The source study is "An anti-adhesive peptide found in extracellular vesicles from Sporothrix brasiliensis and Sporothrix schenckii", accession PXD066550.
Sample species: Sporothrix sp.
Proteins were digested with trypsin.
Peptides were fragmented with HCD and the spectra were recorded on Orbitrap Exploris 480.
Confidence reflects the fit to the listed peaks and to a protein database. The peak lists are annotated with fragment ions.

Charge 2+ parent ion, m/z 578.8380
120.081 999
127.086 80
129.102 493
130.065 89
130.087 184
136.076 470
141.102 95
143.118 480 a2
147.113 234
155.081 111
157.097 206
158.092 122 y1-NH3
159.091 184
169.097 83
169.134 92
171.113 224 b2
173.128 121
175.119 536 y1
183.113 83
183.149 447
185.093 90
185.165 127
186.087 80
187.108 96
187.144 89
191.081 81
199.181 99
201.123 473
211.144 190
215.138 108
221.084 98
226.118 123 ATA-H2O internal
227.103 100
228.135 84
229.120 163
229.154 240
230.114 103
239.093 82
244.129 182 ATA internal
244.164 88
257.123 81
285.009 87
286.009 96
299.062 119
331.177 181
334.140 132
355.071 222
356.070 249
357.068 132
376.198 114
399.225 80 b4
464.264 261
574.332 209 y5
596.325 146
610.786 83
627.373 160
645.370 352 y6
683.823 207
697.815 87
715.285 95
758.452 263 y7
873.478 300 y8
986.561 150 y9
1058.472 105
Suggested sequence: GILDLATALNR
How sure: near certain
Modifications: none; Formula: C50H89N15O16; Monoisotopic mass: 1155.6612 Da; Explained intensity: 25%; Order not shown by the fragments: G1-I2, T7-N10